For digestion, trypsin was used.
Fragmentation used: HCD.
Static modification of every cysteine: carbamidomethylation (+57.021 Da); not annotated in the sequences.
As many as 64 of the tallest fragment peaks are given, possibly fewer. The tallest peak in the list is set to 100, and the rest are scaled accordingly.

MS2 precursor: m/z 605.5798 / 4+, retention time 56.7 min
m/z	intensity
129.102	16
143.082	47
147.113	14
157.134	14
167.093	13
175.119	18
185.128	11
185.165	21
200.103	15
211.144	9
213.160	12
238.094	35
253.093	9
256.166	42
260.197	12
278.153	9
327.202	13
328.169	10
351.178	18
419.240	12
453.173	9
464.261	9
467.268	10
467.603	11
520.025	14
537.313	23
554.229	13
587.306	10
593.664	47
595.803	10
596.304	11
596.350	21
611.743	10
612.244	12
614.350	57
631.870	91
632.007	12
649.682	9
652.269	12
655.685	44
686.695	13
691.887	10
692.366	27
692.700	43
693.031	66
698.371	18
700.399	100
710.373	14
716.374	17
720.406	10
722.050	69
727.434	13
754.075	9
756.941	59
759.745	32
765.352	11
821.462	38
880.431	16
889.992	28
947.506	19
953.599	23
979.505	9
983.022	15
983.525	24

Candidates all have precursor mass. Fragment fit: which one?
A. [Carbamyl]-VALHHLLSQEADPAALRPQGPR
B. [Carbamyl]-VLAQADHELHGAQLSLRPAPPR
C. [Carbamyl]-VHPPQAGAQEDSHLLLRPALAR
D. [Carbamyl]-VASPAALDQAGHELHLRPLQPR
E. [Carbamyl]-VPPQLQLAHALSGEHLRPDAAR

Answer B: [Carbamyl]-VLAQADHELHGAQLSLRPAPPR. b and y ions matched in the spectrum: 6 for A, 19 for B, 3 for C, 4 for D and 3 for E.

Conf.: 99%
Fragment assignments:
| m/z | ion |
|---|---|
| 143.082 | b1 |
| 157.134 | int(LA-CO) |
| 175.119 | y1 |
| 185.128 | int(LA) |
| 200.103 | int(AQ) |
| 253.093 | int(DH) |
| 256.166 | b2 |
| 327.202 | b3 |
| 453.173 | int(ADHE) |
| 467.268 | y13+++ |
| 467.603 | y13+++ M+1 |
| 537.313 | y5 |
| 593.664 | y16+++ |
| 631.870 | y12++ |
| 632.007 | y17+++ |
| 655.685 | y18+++ |
| 691.887 | y13-NH3++ |
| 698.371 | y19+++ |
| 700.399 | y13++ |
| 722.050 | y20+++ |
| 756.941 | y14++ |
| 759.745 | y21+++ |
| 821.462 | y15++ |
| 889.992 | y16++ |
| 947.506 | y17++ |
| 983.022 | y18++ |
| 983.525 | y18++ M+1 |